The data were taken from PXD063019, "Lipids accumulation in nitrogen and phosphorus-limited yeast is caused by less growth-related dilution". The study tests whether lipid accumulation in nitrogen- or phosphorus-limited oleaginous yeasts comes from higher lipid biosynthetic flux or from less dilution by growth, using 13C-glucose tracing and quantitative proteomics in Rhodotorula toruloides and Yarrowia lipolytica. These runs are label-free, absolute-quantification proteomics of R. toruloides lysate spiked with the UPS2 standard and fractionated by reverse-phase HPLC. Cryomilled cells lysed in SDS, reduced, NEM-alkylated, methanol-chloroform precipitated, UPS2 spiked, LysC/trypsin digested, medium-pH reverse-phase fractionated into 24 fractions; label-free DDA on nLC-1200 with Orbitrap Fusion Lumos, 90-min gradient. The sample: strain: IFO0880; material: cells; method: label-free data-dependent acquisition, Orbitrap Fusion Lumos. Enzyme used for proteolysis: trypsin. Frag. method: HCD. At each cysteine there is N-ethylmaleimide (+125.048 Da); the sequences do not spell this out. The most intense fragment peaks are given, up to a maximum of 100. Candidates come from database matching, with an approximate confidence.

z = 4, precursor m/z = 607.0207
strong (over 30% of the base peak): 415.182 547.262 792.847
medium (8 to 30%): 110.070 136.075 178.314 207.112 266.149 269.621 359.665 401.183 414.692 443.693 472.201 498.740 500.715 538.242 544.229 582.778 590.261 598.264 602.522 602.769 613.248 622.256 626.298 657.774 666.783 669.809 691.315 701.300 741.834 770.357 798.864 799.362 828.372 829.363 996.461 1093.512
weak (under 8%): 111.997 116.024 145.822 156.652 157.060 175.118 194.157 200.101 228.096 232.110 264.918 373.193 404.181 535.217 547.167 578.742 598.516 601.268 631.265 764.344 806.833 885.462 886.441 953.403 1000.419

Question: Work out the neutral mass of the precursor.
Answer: 2424.054 Da, from (m/z − 1.00728) × 4.

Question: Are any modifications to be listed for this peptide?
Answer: No, none to report.

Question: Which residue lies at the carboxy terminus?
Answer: The residue is arginine (R).

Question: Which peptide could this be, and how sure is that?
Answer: {"HREDYQGGGSSSAPPAHTWGGDR": "high"}

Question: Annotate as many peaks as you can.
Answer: 175.12 y1, 404.18 y4, 590.26 y5, 691.32 y6, 828.37 y7, 414.69 y7(2+), 996.46 y9, 498.74 y9(2+), 1093.51 y10, 547.26 y10(2+), 582.78 y11(2+), 626.30 y12(2+), 669.81 y13(2+), 741.83 y15(2+), 770.36 y16(2+), 798.86 y17(2+), 538.24 b4, 269.62 b4(2+), 701.30 b5, 829.36 b6, 415.18 b6(2+), 443.69 b7(2+), 472.20 b8(2+), 1000.42 b9, 500.72 b9(2+), 544.23 b10(2+), 631.27 b12(2+), 666.78 b13(2+), 799.36 b16(2+), 535.22 b10-18(2+), 578.74 b11-18(2+), 622.26 b12-18(2+), 657.77 b13-18(2+), 602.52 parent-18(4+), 602.77 parent-17(4+), 266.15 int(APP), 110.07 H immonium, 136.08 Y immonium

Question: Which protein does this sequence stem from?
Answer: Required for respiratory growth protein 9, mitochondrial (FGENESH: predicted gene_18.74, A0A0K3CS48, Rhodotorula toruloides), residues 353 to 375.